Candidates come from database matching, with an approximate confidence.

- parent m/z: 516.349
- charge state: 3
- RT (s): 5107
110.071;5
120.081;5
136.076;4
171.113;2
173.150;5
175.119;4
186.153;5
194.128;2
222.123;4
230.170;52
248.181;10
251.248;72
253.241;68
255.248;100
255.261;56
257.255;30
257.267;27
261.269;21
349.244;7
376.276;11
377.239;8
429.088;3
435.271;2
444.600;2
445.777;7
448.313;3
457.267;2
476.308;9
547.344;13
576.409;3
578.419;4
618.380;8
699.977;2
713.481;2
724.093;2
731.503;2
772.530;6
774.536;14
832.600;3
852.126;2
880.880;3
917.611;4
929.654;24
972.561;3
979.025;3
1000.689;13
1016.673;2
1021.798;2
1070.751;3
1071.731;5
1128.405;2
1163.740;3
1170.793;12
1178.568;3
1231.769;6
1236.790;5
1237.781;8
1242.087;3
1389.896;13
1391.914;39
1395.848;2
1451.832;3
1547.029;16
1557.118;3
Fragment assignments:
m/z 376.276: y1
m/z 832.600: y3
m/z 929.654: y4
m/z 1000.689: y5
m/z 1071.731: y6
m/z 1170.793: y7
m/z 377.239: b1
m/z 476.308: b2
m/z 547.344: b3
m/z 618.380: b4
m/z 349.244: a1
m/z 448.313: a2
m/z 1547.029: parent
m/z 120.081: Imm-F
m/z 230.170: tag ion
Rank 1: (tmt)-FVAAPVK(tmt)K(tmt) 0.99
Chemical formula: C66[13C]12H130N13[15N]3O15; Calculated mass: 1546.0215 Da; Bonds covered: 6 of 7; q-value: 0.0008; Stretches of unproven order: V6-K7

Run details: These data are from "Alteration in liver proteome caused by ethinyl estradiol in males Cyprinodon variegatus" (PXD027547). The origin of the sample is Cyprinodon variegatus. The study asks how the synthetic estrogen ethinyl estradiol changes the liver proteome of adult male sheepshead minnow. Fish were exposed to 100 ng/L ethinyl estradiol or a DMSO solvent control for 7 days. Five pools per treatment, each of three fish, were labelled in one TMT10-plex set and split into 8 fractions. Recorded for this sample: run type: fraction series; material: liver; sex: male; TMT mix: 5 ethinyl estradiol 100 ng/L pools and 5 solvent control (DMSO) pools; time: 7 days exposure. Proteins were digested with trypsin. Instrument: LTQ Orbitrap Elite.